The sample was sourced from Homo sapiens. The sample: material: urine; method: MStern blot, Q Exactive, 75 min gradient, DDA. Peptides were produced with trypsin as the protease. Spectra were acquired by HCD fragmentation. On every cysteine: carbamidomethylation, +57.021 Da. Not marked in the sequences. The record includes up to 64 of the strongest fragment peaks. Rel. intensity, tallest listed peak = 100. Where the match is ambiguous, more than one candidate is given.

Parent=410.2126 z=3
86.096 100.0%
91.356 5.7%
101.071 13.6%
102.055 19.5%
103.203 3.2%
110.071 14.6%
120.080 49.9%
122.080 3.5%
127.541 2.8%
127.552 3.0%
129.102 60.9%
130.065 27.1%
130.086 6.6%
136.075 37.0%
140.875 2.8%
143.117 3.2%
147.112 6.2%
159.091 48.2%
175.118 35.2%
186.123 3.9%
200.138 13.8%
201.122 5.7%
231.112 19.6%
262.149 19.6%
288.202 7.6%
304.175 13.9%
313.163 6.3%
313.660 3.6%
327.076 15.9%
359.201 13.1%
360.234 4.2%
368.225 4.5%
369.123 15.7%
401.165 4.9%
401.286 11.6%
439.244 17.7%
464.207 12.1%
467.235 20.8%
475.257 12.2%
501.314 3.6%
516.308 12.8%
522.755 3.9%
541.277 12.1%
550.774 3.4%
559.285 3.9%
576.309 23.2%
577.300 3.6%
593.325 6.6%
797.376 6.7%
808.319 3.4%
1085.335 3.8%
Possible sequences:
- RFYWTDRGK	very strong
Mods: none; Chemical formula: C57H81N17O14; Theoretical neutral mass: 1227.6149 Da; Error: +0.9 ppm; Intensity explained: 41%; Bonds covered: 6 of 8; Protein match: Pro-epidermal growth factor (EGF, P01133); Residues: 568-576; Residues whose order the peaks leave open: R1-F2, R7-G8
Interpreted peaks: 147.112 y(1); 360.234 y(3); 475.257 y(4); 576.309 y(5); 304.175 b(2); 467.235 b(3); 129.102 y(1)-18; 130.086 y(1)-17; 186.123 y(2)-18; 559.285 y(5)-17; 439.244 a(3); 120.080 imm(F); 136.075 imm(Y); 159.091 imm(W)